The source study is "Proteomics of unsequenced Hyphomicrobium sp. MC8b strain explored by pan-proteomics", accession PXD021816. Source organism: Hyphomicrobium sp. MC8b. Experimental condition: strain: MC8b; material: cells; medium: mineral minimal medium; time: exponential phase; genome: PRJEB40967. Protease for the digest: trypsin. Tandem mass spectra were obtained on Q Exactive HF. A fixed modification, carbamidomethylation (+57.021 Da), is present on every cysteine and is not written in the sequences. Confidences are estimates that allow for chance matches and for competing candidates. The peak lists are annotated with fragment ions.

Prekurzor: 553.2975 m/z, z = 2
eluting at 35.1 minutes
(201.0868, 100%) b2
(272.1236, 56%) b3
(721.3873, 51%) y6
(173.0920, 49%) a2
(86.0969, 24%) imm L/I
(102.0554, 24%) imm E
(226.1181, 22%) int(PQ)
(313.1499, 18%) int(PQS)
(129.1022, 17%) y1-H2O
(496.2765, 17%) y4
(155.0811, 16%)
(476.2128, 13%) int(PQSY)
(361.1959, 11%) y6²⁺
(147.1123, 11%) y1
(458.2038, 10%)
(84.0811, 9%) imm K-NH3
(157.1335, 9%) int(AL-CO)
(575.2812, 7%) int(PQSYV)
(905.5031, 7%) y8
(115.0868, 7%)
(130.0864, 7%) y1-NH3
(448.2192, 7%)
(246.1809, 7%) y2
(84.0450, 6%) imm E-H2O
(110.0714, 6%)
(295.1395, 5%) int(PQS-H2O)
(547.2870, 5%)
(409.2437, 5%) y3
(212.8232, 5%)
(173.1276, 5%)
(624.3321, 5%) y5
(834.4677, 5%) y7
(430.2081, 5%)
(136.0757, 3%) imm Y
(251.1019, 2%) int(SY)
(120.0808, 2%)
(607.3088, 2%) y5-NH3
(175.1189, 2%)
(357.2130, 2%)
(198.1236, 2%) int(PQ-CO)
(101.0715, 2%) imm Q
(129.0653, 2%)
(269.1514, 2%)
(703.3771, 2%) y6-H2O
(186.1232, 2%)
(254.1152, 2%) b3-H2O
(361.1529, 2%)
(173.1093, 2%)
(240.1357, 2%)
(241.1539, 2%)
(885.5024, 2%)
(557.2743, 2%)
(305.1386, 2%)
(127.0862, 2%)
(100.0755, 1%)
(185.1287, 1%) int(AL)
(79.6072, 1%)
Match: AEALPQSYVK (prob. 0.99)
Formula: C50H80N12O16; Calculated mass: 1104.5815 Da; Precursor mass error: -1.0 ppm; Explained intensity: 84%; Protein: GTPase Der (der, A0A1I7NJ98); Position in protein: 449-458; Precursor neutral mass: 1104.580 Da; Order not shown by the fragments: A1-E2